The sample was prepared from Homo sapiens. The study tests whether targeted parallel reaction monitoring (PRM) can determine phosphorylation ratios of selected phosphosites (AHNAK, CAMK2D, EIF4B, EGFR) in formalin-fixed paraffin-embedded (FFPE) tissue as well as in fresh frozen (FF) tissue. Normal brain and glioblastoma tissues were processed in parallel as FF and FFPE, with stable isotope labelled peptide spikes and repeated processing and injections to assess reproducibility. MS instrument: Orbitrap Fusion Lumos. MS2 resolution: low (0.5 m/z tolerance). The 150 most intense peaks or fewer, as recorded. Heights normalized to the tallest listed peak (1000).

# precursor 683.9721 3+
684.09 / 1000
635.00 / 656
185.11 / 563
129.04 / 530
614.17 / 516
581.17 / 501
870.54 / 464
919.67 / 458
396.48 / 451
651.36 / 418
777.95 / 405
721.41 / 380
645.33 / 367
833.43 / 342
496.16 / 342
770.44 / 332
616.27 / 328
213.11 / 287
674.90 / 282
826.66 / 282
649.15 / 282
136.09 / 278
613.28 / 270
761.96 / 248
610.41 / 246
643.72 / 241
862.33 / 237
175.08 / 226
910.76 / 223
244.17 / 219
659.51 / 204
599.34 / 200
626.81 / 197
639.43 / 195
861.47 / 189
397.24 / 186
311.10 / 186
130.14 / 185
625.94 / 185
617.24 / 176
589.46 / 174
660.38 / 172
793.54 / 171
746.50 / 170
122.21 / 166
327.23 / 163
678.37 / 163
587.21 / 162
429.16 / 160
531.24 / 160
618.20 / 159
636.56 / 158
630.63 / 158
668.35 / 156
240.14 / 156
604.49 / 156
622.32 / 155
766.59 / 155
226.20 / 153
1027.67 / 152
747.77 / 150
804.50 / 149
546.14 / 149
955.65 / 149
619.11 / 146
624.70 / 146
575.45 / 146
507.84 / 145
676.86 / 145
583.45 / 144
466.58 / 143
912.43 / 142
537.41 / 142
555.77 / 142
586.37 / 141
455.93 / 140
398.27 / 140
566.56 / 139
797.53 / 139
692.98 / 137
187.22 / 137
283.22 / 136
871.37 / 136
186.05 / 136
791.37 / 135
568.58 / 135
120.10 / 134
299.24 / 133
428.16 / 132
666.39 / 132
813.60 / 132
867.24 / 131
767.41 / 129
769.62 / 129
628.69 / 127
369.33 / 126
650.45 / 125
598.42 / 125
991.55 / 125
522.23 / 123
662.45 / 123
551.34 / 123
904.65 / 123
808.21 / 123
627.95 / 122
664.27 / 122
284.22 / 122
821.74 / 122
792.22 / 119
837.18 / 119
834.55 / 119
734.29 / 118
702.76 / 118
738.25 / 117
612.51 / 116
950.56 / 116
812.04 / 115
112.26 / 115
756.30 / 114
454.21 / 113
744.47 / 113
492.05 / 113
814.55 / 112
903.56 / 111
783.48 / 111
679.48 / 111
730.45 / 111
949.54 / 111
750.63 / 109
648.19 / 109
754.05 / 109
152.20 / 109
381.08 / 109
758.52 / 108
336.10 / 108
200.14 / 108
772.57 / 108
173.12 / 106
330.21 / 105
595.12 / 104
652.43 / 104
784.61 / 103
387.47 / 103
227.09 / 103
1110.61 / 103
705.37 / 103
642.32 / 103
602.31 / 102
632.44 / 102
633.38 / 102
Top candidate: LVNALSEDT(+79.97)GHSSYPSHR [98%]
PTMs: phosphorylation on T9
Share of listed intensity explained: 15%
Cleavages seen: 9 of 17
From protein: Chemerin-like receptor 1 (CMKLR1, Q99788)
Residues: 334-351
Organism: Homo sapiens
Fragment matches:
m/z 136.09: imm Y
m/z 175.08: y1
m/z 185.11: a2
m/z 213.11: b2
m/z 327.23: b3
m/z 496.16: y4
m/z 598.42: b6
m/z 651.36: precursor-H3PO4+++
m/z 659.51: y5
m/z 662.45: y11++
m/z 770.44: y13++
m/z 833.43: y7
m/z 834.55: y7 M+1
m/z 862.33: y15++
m/z 919.67: y16++